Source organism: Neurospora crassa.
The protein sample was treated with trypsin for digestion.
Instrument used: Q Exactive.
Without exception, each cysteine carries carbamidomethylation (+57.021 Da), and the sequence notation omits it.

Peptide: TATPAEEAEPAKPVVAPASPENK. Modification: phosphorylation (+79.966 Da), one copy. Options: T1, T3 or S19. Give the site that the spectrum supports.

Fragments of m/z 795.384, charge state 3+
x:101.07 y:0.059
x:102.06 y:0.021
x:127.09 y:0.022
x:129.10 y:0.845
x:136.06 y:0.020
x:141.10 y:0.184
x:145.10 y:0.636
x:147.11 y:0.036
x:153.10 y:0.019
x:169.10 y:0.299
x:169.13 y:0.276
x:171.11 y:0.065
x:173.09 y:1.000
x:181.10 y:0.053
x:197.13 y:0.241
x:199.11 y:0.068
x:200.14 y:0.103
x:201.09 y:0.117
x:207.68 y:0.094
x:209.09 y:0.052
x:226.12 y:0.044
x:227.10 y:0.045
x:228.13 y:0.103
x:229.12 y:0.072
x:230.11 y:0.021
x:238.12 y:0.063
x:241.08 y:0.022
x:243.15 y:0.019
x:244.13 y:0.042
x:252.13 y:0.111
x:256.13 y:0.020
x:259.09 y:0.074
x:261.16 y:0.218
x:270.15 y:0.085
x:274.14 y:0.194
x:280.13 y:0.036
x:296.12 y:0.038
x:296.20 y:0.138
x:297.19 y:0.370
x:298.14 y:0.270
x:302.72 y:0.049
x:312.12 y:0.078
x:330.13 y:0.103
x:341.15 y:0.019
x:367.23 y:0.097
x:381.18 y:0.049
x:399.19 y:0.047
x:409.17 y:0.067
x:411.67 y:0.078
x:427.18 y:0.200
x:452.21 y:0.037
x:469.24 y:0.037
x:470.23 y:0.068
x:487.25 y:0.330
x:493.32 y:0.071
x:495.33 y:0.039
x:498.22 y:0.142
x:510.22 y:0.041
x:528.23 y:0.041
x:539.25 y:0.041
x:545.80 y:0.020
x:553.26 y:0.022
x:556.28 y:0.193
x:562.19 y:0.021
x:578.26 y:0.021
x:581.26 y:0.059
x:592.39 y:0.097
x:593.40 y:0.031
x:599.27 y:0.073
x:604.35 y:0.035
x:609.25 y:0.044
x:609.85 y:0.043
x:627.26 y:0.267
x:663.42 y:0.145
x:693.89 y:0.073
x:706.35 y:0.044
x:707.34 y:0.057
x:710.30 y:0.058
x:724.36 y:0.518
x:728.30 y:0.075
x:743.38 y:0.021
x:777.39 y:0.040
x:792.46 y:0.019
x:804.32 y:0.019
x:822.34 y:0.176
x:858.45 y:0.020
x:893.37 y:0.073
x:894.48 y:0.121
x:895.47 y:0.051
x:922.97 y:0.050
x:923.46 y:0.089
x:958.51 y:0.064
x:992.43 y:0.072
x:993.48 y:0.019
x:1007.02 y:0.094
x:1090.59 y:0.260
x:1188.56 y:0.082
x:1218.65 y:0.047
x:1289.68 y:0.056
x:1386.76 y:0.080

S19 is the modified position, so the peptide reads TATPAEEAEPAKPVVAPAS[Phospho]PENK. The observation of b3 at 274.14, y7 at 822.34 and y11 at 1188.56 is consistent with S19 and inconsistent with T3. The ions b2 at 173.09, b3 at 274.14 and y7 at 822.34 fit S19 and not T1.

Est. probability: 0.99
Ions assigned: 173.09 (b2), 129.10 (y1-H2O), 145.10 (a2), 724.36 (y7-H3PO4), 297.19 (internal-PAK), 487.25 (y4), 169.10 (internal-PA), 169.13 (internal-PV-CO), 298.14 (internal-PAE), 627.26 (internal-PAEEAE), 1090.59 (y11-H3PO4), 197.13 (internal-PV), 261.16 (y2), 427.18 (internal-PAEE), 274.14 (b3), 556.28 (y5-H3PO4), 141.10 (internal-PA-CO), 822.34 (y7), 498.22 (internal-PAEEA), 296.20 (internal-PVV), 201.09 (internal-AE), 252.13 (internal-ATP-H2O), 200.14 (internal-AK), 330.13 (internal-AEE), 592.39 (internal-PAKPVV), 367.23 (internal-PVVA), 1007.02 (y20-H3PO4++), 270.15 (internal-ATP), 1188.56 (y11), 312.12 (internal-AEE-H2O), 411.67 (y7++), 259.09 (internal-EE), 693.89 (y14-H3PO4++), 893.37 (y8), 493.32 (internal-PAKPV), 470.23 (y4-NH3), 199.11 (internal-TP), 171.11 (internal-VA), 181.10 (internal-TP-H2O), 209.09 (internal-EP-H2O), 922.97 (y18-H3PO4++), 399.19 (internal-TPAE), 227.10 (internal-EP), 609.85 (y12-H3PO4++), 244.13 (y4++), 469.24 (y4-H2O), 280.13 (internal-PAE-H2O), 147.11 (y1), 241.08 (internal-EE-H2O), 553.26 (b6-H2O), 102.06 (immonium E), 256.13 (b3-H2O), 858.45 (y17-H3PO4++), 545.80 (y11-H3PO4++), 243.15 (y2-H2O), 804.32 (y7-H2O), 341.15 (internal-PEN)